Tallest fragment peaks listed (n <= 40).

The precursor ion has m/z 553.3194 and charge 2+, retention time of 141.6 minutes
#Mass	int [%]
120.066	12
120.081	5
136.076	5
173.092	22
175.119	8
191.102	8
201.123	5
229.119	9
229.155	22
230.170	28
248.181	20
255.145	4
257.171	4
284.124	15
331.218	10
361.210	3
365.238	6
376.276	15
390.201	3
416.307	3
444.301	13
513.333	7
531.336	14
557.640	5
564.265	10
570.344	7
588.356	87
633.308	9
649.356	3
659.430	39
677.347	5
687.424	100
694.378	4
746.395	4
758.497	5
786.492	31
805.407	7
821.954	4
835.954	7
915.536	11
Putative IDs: {"(+229.16)-TLSGVVEAT": "99%"}
Mods: a TMT 6/10/11-plex tag on the N-terminus; Formula: C45[13C]4H85N10[15N]O17; Monoisotopic mass: 1104.6229 Da; Error: +1.2 ppm; Cleavages seen: 8 of 8; Protein: Mucin-5AC (MUC5AC, P98088); Position in protein: 584-592; Species: Homo sapiens; Precursor neutral mass: 1104.624 Da; Stretches of unproven order: none
Fragment ions: 120.066 [y1] | 191.102 [y2] | 331.218 [b1] | 444.301 [b2] | 531.336 [b3] | 588.356 [b4] | 687.424 [b5] | 786.492 [b6] | 915.536 [b7] | 173.092 [y2-H2O] | 570.344 [b4-H2O] | 416.307 [a2] | 659.430 [a5] | 758.497 [a6] | 201.123 [internal-LS] | 229.119 [internal-VE] | 230.170 [tag ion]

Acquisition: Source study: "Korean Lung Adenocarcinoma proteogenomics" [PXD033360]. Sampled organism(s): Homo sapiens. Sample details: material: lung tissue; clinical group: never-smoker lung adenocarcinoma without EGFR or ALK alteration; extract: tryptic peptides, high-pH reversed-phase fraction, global proteome; fraction: 11. Protease for the digest: trypsin. Acquisition: HCD on Q Exactive.